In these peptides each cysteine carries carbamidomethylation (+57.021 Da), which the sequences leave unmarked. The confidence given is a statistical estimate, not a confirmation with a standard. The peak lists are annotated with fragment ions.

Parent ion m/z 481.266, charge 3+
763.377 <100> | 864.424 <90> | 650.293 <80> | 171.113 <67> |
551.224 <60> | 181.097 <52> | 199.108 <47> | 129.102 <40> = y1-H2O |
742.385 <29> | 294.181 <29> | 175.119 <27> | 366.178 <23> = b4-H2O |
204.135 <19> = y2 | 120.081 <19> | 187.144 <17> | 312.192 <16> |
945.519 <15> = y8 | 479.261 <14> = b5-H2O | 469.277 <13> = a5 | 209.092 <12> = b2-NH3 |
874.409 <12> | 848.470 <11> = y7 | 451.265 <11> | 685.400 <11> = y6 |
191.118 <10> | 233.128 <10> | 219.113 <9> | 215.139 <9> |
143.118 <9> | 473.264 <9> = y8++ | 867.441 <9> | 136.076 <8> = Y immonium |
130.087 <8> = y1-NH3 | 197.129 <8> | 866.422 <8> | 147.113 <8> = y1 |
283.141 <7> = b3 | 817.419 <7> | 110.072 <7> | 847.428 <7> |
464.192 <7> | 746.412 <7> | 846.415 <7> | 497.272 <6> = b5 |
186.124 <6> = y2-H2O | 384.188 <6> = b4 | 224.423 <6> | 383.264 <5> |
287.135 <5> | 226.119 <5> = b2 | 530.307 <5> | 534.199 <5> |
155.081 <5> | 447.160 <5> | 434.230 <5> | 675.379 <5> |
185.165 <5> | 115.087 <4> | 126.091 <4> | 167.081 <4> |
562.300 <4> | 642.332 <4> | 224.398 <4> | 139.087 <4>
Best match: KN[-17.0265]GTIPYLRPDGK
Est. probability: 0.70
Observed mass: 1440.776 Da

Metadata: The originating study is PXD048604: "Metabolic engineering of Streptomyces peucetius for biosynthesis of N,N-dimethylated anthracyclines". In terms of species, the sample is from Streptomyces peucetius subsp. caesius. Proteins were cut into peptides with trypsin. Instrument = Q Exactive HF; fragmentation = HCD.